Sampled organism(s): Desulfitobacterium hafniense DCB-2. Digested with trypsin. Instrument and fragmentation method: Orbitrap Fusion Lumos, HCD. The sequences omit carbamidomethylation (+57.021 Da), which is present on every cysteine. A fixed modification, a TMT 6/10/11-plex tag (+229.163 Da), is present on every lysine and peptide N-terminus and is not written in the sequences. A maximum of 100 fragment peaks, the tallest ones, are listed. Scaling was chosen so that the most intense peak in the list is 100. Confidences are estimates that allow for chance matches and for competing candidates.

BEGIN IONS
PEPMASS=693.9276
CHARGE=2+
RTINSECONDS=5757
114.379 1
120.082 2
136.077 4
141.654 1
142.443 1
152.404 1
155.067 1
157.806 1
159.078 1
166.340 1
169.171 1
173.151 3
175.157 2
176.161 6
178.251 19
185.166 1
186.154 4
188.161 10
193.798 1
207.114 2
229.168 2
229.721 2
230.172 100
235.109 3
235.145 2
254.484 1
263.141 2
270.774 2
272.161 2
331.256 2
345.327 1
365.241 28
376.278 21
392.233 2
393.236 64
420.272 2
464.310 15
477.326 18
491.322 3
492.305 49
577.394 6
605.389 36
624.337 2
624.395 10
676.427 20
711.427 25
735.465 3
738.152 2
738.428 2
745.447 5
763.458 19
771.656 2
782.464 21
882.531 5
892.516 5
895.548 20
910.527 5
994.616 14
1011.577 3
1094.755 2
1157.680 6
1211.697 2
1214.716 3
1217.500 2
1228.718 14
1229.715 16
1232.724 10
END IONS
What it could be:
* YVLASFTK - 0.99
Calculated mass: 1385.8324 Da
Precursor mass error: +5.9 ppm
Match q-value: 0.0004
From protein: Peptidyl-tRNA hydrolase (pth, B8FZA5)
Location: 144-151
Neutral mass: 1385.841 Da
What each peak is: y(1) 376.278, y(2) 477.326, y(3) 624.395, y(4) 711.427, y(5) 782.464, y(6) 895.548, y(7) 994.616, b(1) 393.236, b(2) 492.305, b(3) 605.389, b(4) 676.427, b(5) 763.458, b(6) 910.527, b(7) 1011.577, b(5)-18 745.447, b(6)-18 892.516, a(1) 365.241, a(2) 464.310, a(3) 577.394, a(5) 735.465, a(6) 882.531, internal-AS 159.078, internal-SF-28 207.114, internal-SF 235.109, internal-LAS 272.161, F immonium 120.082, Y immonium 136.077, cleaved tag 230.172